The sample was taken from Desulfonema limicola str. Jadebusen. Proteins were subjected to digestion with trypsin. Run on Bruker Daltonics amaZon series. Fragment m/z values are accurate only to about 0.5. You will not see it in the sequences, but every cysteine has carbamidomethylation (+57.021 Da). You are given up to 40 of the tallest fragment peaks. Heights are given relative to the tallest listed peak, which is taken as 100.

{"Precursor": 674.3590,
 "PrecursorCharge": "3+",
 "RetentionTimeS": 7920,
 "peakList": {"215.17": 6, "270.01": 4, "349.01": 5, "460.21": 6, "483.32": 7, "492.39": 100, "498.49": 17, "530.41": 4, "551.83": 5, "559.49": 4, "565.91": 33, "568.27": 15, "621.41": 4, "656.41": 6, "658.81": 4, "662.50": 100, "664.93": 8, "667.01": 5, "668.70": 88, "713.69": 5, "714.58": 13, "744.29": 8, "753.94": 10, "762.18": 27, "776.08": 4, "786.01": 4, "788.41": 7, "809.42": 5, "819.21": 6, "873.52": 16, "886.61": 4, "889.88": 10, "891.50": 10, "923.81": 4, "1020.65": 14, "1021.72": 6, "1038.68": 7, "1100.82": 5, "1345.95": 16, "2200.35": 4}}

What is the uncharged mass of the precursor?
Subtract 1.00728 from the m/z and multiply the result by 3: 2020.055 Da.

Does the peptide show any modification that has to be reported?
No modifications to list.

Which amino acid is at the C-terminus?
R, arginine.

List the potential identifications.
ELLDKYEFPGDDTPIIR
Assignment confidence: 99%

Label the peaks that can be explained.
498.49 = y4, 714.58 = y6, 886.61 = y8, 492.39 = y9++, 565.91 = y10++, 776.08 = y13++, 889.88 = y15++, 891.50 = b7, 1038.68 = b8, 568.27 = b9++, 762.18 = b13++, 483.32 = y9-H2O++, 621.41 = y11-H2O++, 873.52 = b7-H2O, 1020.65 = b8-H2O, 559.49 = b9-H2O++, 215.17 = a2, 668.70 = p-H2O+++, 1021.72 = b8-H2O iso1

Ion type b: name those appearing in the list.
b7, b8, b9 and b13.

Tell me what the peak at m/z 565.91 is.
Peak at m/z 565.91, assigned y10++: the last 10 residues (FPGDDTPIIR), charge 2+.

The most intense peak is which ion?
m/z 492.39, ion y9++, the last 9 residues (PGDDTPIIR), charge 2+.

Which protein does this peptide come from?
Elongation factor Tu (tuf2, A0A975GF54), residues 156 to 172; the same sequence is also encoded elsewhere (other genes: 1).